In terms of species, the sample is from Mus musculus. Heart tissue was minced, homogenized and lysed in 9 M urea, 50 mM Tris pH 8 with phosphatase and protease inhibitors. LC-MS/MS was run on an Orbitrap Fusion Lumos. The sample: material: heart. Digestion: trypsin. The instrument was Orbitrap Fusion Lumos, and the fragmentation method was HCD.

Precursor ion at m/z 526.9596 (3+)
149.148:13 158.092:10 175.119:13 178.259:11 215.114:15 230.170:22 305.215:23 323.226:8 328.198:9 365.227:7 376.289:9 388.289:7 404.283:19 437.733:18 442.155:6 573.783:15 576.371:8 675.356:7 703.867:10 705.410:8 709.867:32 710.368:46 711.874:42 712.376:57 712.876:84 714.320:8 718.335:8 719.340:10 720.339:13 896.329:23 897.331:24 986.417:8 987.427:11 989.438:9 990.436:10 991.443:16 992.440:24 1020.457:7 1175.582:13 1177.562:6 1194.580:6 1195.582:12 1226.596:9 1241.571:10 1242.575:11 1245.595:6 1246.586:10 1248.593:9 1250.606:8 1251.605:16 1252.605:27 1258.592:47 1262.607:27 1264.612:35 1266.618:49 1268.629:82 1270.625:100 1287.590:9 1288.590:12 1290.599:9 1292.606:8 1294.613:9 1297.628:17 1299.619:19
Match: none found
Precursor neutral mass: 1577.857 Da